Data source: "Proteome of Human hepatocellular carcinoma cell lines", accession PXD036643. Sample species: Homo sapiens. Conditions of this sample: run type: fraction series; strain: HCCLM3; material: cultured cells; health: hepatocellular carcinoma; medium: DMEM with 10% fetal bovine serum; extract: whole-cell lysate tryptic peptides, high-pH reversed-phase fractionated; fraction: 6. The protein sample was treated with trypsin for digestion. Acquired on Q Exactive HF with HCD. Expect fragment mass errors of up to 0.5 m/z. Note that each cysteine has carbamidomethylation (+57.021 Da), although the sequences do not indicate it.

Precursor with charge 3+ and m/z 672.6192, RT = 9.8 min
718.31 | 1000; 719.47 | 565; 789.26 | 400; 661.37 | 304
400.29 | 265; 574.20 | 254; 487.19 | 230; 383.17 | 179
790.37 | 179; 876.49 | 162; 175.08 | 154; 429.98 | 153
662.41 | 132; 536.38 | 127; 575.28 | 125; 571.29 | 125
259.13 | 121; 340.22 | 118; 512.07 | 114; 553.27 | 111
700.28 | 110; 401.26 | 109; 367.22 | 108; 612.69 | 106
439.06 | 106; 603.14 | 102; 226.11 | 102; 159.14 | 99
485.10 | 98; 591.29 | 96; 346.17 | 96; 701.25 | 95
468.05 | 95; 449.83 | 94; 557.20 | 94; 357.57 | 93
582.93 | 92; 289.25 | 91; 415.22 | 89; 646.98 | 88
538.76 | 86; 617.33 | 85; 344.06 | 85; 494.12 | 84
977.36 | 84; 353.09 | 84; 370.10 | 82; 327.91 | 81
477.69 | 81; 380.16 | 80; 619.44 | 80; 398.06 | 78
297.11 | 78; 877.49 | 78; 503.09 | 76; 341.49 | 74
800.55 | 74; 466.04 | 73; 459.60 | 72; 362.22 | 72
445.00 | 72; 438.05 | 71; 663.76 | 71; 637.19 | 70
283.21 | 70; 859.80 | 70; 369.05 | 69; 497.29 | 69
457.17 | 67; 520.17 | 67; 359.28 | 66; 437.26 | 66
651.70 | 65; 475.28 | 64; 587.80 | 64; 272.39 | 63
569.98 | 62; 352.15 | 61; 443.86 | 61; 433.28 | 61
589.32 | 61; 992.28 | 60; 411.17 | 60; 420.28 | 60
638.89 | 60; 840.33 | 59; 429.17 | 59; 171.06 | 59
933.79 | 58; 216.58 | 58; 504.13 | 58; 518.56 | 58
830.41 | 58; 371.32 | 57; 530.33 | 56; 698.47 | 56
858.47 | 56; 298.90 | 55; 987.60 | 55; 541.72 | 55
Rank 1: SGNSSSSGSGSGSTSAGSSSPGAR [99%]
Modifications: none | Molecular formula: C73H122N28O39 | Precursor mass error: -3.3 ppm | Backbone bonds with an ion: 12 of 23 | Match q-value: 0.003 | From protein: Aspartyl/asparaginyl beta-hydroxylase (ASPH, Q12797) | Protein positions: 10-33 | Organism: Homo sapiens | Observed mass: 2014.836 Da | Cleavage: one end was not made by the enzyme
Identified fragments: 175.08 (y1) | 259.13 (b3) | 346.17 (b4) | 383.17 (y4-17) | 400.29 (y4) | 415.22 (b5-18) | 433.28 (b5) | 487.19 (y5) | 557.20 (y6-17) | 574.20 (y6) | 575.28 (y6 iso1) | 661.37 (y7) | 662.41 (y7 iso1) | 700.28 (y8-18) | 718.31 (y8) | 719.47 (y8 iso1) | 789.26 (y9) | 790.37 (y9 iso1) | 876.49 (y10) | 877.49 (y10 iso1) | 977.36 (y11)